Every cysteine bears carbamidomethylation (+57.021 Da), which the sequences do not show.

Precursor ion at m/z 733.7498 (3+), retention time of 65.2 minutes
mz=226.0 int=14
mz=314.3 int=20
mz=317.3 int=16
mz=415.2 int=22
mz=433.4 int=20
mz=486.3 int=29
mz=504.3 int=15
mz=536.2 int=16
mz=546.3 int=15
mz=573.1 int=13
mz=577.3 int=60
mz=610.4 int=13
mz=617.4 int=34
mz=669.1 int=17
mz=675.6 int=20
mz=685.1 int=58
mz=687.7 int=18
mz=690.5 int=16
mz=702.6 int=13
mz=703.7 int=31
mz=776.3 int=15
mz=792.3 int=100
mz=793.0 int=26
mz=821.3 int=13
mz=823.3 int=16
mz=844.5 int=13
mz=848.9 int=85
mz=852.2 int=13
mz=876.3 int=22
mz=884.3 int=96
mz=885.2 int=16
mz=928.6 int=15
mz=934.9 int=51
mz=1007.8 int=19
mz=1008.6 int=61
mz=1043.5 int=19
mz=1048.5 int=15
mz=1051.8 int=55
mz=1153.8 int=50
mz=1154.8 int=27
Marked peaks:
* 317.3 = y3 +VAK
* 687.7 = y6 +KEI
* 928.6 = y8 +IQ
* 1153.8 = y10 +PQ
* 577.3 = y10++
* 685.1 = y12++ +SQ
* 792.3 = y14++ +LT
* 848.9 = y15++ +L
* 884.3 = y16++ +A
* 934.9 = y17++ +T
* 1051.8 = y19++ +SF
* 433.4 = b4
* 504.3 = b5 +A
* 617.4 = b6 +L
* 821.3 = b15++
* 314.3 = b3-H2O
* 415.2 = b4-H2O
* 486.3 = b5-H2O
* 702.6 = a7
* 1154.8 = y10 iso1
Assignment: PSFTALLTSQPQIQKEIVAK (confident)
Molecular formula: C100H167N25O30 | Error: -1.6 ppm | Matched intensity: 67% | Order taken from the database: S2-F3, L7-T8, S9-Q10, P11-Q12, I13-Q14, E16-I17, V18-K20

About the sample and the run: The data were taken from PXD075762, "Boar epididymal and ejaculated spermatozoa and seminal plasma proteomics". Taxonomy: Sus scrofa domesticus. The sample: strain: Pietrain; material: epididymal spermatozoa; health: mature fertile; fraction: gel band 14; extract: SDS extraction, SDS-PAGE in-gel tryptic digest. The proteins had been digested by trypsin. Instrument and fragmentation method: LTQ Orbitrap Velos, CID. Fragments were measured at unit resolution, so match them within 0.5 m/z.